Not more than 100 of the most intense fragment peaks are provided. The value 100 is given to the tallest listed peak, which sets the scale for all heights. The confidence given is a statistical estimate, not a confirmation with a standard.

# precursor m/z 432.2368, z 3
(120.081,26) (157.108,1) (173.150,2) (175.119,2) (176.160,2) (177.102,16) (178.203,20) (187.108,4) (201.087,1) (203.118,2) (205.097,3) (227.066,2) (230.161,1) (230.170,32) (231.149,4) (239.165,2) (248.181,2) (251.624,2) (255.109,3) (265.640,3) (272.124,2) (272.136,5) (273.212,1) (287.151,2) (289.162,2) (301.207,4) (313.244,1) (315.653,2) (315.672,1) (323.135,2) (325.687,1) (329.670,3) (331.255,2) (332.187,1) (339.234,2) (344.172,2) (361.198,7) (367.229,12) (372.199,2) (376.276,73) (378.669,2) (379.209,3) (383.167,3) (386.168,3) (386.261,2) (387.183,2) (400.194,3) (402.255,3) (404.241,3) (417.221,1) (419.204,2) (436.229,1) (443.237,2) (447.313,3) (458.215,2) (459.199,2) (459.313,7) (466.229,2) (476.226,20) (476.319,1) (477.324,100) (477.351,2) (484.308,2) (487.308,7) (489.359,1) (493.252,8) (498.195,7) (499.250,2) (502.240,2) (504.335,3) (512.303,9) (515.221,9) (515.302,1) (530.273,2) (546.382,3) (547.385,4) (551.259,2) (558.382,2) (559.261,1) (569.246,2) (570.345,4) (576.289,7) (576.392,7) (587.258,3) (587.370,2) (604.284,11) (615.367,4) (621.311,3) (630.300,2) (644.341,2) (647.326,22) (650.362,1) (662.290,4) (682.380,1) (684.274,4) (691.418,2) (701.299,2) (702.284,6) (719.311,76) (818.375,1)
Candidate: GFRDQDVTK[+229.1629]
Conf.: confident
Modified residues: a TMT 6/10/11-plex tag on K9; Molecular formula: C53[13C]4H92N15[15N]O18; Monoisotopic mass: 1293.6880 Da; Intensity explained: 65%; Bond coverage: 7 of 8; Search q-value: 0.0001; Taxon: Mus musculus
Ion assignments: {"imm F": 120.081, "a2": 177.102, "b2": 205.097, "y2-H2O 2+": 230.161, "whole tag": 230.170, "y2 2+": 239.165, "int RD": 272.136, "b3-NH3": 344.172, "b3": 361.198, "y1": 376.276, "int RDQ": 400.194, "int FRD": 419.204, "b4-H2O": 458.215, "b4-NH3": 459.199, "y2-H2O": 459.313, "b4": 476.226, "y2": 477.324, "int RDQD": 515.221, "y3-H2O": 558.382, "a5": 576.289, "y3": 576.392, "b5-NH3": 587.258, "b5": 604.284, "y4": 691.418, "b6-H2O": 701.299, "b6-NH3": 702.284, "b6": 719.311, "b7": 818.375}

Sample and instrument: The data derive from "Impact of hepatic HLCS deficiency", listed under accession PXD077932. The biological material was derived from Mus musculus. Sample conditions: run type: fraction series; material: liver; genotype: Hlcs floxed; time: 24 h fasted; tmt mix: eGFP-injected control and iCre-injected Hlcs liver knockout; fraction: 5. The sample was digested using trypsin. Fragment spectra were generated by HCD and measured on Orbitrap Fusion Lumos.